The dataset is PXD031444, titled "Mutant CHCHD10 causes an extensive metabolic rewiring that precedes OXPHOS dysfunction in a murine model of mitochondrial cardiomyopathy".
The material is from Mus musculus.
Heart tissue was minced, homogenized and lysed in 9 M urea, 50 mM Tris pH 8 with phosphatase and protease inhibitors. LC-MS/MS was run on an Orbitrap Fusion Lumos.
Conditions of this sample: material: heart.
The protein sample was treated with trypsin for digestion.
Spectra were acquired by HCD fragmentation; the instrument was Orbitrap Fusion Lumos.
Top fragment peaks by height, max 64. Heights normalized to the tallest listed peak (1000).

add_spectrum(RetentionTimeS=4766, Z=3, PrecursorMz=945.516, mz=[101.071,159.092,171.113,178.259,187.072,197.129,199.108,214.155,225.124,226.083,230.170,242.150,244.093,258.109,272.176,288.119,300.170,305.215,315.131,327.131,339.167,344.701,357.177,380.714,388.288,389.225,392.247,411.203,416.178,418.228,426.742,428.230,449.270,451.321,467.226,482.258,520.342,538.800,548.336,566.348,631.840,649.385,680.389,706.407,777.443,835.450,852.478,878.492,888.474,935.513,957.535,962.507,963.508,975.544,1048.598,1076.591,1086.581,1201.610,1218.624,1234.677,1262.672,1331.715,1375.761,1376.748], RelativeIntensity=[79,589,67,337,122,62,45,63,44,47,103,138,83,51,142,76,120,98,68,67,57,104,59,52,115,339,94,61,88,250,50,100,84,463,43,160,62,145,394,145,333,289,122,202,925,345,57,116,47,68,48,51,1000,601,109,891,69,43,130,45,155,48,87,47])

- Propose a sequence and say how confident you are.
  (+304.21)-SGVTGEQIWLQINEPTPNDK(+304.21)
Confidence in the match: 0.99

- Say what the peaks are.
  imm. Q: 101.071
imm. W: 159.092
int. PT-28: 171.113
int. GE: 187.072
int. PT: 199.108
int. QI-28: 214.155
int. NE-18: 226.083
int. QI: 242.150
int. NE: 244.093
int. EQ: 258.109
int. IW-28: 272.176
int. TGE: 288.119
int. IW: 300.170
intact tag: 305.215
int. GEQ: 315.131
int. PND: 327.131
int. INE-18: 339.167
int. INE: 357.177
y4-17^2+: 380.714
y4^2+: 389.225
b1: 392.247
int. TGEQ: 416.178
int. QIW: 428.230
b2: 449.270
y1: 451.321
a3: 520.342
b3: 548.336
y2: 566.348
b4: 649.385
y3: 680.389
b5: 706.407
y4: 777.443
b6: 835.450
y5: 878.492
a7: 935.513
y6-18: 957.535
b7: 963.508
y6: 975.544
a8: 1048.598
b8: 1076.591
y7-18: 1086.581
y8-17: 1201.610
y8: 1218.624
a9: 1234.677
b9: 1262.672
y9: 1331.715
b10: 1375.761

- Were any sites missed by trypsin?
  Missed cleavages: none.

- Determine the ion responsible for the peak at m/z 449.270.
  The ion at m/z 449.270 is b2, corresponding to the first 2 residues (SG), charge 1+.